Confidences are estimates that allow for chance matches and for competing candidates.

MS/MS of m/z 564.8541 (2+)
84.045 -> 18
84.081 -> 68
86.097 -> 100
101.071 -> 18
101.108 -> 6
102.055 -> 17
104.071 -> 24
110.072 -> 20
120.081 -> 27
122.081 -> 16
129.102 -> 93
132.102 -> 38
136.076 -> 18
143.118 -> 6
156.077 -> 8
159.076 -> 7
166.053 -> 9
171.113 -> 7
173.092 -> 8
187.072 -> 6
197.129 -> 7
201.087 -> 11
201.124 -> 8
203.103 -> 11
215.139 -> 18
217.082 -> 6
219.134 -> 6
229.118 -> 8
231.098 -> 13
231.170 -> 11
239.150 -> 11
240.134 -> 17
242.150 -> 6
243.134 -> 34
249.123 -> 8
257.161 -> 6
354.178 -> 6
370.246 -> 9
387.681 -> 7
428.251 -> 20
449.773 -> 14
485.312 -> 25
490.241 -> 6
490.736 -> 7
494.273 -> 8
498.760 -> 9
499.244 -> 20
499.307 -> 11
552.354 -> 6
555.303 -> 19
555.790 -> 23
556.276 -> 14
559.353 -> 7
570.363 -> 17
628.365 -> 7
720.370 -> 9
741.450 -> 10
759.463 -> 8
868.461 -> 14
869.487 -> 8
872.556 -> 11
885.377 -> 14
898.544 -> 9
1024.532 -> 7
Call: KQLTVKEAVL (0.99)
PTMs: none
Calculated mass: 1127.6914 Da
Bonds covered: 5 of 9
From protein: ATP synthase F(0) complex subunit g, mitochondrial (ATP5MG, O75964)
Organism: Homo sapiens
Neutral mass: 1127.694 Da
Stretches of unproven order: K1-Q2, T4-V5, K6-A8
Annotation:
84.045 -> 18 <Imm-E-H2O>
84.081 -> 68 <Imm-K-NH3>
86.097 -> 100 <Imm-L/I>
101.071 -> 18 <Imm-Q>
101.108 -> 6 <a1>
102.055 -> 17 <Imm-E>
104.071 -> 24 <unassigned>
110.072 -> 20 <unassigned>
120.081 -> 27 <unassigned>
122.081 -> 16 <unassigned>
129.102 -> 93 <unassigned>
132.102 -> 38 <y1>
136.076 -> 18 <unassigned>
143.118 -> 6 <unassigned>
156.077 -> 8 <unassigned>
159.076 -> 7 <unassigned>
166.053 -> 9 <unassigned>
171.113 -> 7 <unassigned>
173.092 -> 8 <unassigned>
187.072 -> 6 <unassigned>
197.129 -> 7 <unassigned>
201.087 -> 11 <unassigned>
201.124 -> 8 <unassigned>
203.103 -> 11 <unassigned>
215.139 -> 18 <unassigned>
217.082 -> 6 <unassigned>
219.134 -> 6 <unassigned>
229.118 -> 8 <unassigned>
231.098 -> 13 <unassigned>
231.170 -> 11 <y2>
239.150 -> 11 <b2-H2O>
240.134 -> 17 <b2-NH3>
242.150 -> 6 <unassigned>
243.134 -> 34 <unassigned>
249.123 -> 8 <unassigned>
257.161 -> 6 <b2>
354.178 -> 6 <unassigned>
370.246 -> 9 <b3>
387.681 -> 7 <unassigned>
428.251 -> 20 <VKEA internal>
449.773 -> 14 <b8²⁺>
485.312 -> 25 <unassigned>
490.241 -> 6 <unassigned>
490.736 -> 7 <unassigned>
494.273 -> 8 <unassigned>
498.760 -> 9 <unassigned>
499.244 -> 20 <unassigned>
499.307 -> 11 <b9²⁺>
552.354 -> 6 <b5-H2O>
555.303 -> 19 <unassigned>
555.790 -> 23 <unassigned>
556.276 -> 14 <unassigned>
559.353 -> 7 <y5>
570.363 -> 17 <b5>
628.365 -> 7 <unassigned>
720.370 -> 9 <unassigned>
741.450 -> 10 <y7-H2O>
759.463 -> 8 <y7>
868.461 -> 14 <unassigned>
869.487 -> 8 <unassigned>
872.556 -> 11 <y8>
885.377 -> 14 <unassigned>
898.544 -> 9 <b8>
1024.532 -> 7 <unassigned>

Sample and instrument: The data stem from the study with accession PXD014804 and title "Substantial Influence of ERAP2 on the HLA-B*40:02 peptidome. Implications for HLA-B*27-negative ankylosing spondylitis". The sample was sourced from Homo sapiens. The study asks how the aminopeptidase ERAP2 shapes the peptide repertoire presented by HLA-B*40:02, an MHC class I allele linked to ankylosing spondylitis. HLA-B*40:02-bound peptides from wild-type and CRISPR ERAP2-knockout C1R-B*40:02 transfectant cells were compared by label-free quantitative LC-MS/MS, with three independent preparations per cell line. Recorded for this sample: strain: HMy2.C1R transfected with HLA-B*40:02; material: B lymphoblastoid cells; extract: HLA class I-bound peptides (W6/32 immunoaffinity, acid elution). Protease: none. The instrument was Q Exactive, and the fragmentation method was HCD.